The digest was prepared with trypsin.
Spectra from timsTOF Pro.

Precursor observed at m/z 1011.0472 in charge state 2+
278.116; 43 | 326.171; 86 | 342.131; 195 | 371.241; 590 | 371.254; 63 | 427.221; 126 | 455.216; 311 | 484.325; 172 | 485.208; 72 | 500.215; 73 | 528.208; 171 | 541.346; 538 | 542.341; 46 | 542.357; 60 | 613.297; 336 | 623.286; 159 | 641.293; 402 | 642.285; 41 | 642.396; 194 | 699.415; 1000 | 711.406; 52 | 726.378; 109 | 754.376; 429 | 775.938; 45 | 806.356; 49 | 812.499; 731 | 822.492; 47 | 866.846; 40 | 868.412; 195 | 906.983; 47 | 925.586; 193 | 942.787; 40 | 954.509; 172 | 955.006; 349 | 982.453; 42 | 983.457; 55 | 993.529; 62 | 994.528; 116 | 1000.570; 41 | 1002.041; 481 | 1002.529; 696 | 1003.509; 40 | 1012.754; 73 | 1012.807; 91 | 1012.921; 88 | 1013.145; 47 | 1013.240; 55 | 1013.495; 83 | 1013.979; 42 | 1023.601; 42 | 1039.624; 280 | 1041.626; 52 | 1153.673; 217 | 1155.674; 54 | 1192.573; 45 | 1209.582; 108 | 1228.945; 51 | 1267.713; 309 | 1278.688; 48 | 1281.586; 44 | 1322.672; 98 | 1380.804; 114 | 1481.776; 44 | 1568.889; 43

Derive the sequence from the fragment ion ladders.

The precursor at m/z 1011.0472, charge 2+, has a neutral mass of 2020.080 Da.

From the C-terminus, the y series, with water plus one proton (19.018) as its origin:
y 371.241: +352.223 = residues not identified by this step
y 484.325: +113.084 = L/I
y 541.346: +57.021 = G
y 642.396: +101.050 = T
y 699.415: +57.019 = G
y 812.499: +113.084 = L/I
y 925.586: +113.087 = L/I
y 1039.624: +114.038 = N
y 1153.673: +114.049 = N
y 1267.713: +114.040 = N
y 1380.804: +113.091 = L/I
Remaining mass between the last y ion and MH+: 640.28 = residues not identified by this step

b-ion ladder, read starting at the N-terminus, from a single proton (1.007):
b 326.171: +325.164 = residues not identified by this step
b 455.216: +129.045 = E
b 641.293: +186.077 = W
b 754.376: +113.083 = L/I
b 868.412: +114.036 = N
b 982.453: +114.041 = N
b 1209.582: +227.129 = tentatively A + R, or L/I + N, or Q + V, order unknown
b 1322.672: +113.090 = L/I

So far the sequence reads <gap 325.164>EWLNNNLLGTGL<gap 352.223>, with masses in place of the unread parts. I and L are not distinguished.

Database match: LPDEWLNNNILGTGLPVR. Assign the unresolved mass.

Gap 325.164 -> LPD (325.164)
Gap 352.223 -> PVR (352.222)
Its calculated mass is 2020.074 Da, and the precursor gives 2020.080.

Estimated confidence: 0.99
Marked peaks: 326.171 [b3]; 342.131 [internal PDE]; 371.241 [y3]; 427.221 [a4]; 455.216 [b4]; 484.325 [y4]; 528.208 [internal PDEW]; 541.346 [y5]; 613.297 [a5]; 623.286 [b5-H2O]; 641.293 [b5]; 642.396 [y6]; 699.415 [y7]; 726.378 [a6]; 754.376 [b6]; 812.499 [y8]; 868.412 [b7]; 925.586 [y9]; 954.509 [y17++]; 955.006 [y17++ isotope]; 982.453 [b8]; 1002.041 [p-H2O++]; 1002.529 [p-NH3++]; 1039.624 [y10]; 1153.673 [y11]; 1192.573 [b10-NH3]; 1209.582 [b10]; 1267.713 [y12]; 1322.672 [b11]; 1380.804 [y13]